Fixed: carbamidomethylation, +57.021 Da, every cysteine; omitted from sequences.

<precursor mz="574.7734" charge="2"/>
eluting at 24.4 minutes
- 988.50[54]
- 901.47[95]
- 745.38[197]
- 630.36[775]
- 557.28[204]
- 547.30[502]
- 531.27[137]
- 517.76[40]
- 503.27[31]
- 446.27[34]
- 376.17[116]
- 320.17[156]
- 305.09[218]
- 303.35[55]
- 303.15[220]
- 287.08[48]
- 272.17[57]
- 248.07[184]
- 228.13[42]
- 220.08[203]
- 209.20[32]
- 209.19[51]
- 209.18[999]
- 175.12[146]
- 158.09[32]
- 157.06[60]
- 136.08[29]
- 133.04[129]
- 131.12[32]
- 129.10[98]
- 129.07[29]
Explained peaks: 630.36: y6, 305.09: b3, 220.08: a2, 745.38: y7, 248.07: b2, 175.12: y1, 133.04: a1, 901.47: y9, 988.50: y10, 287.08: b3-H2O, 446.27: y4, 158.09: y1-NH3
Candidate: CSGVDPSTGIR
Confidence: confident, 99%
Modifications: only the fixed ones; Elemental formula: C45H77N15O18S; Calculated mass: 1147.5292 Da; Share of listed intensity explained: 42%; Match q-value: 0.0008; Residues the ladder does not order: P6-S7, T8-I10

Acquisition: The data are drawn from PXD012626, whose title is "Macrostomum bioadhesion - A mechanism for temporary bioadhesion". The biological material was derived from Macrostomum lignano. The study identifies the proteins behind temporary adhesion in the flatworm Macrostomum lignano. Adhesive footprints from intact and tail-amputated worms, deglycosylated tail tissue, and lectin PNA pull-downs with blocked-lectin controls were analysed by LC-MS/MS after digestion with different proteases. Experimental condition: strain: DV1; material: tail tissue; extract: deglycosylated. For digestion, trypsin was used. Instrument: Q Exactive (fragmentation by HCD).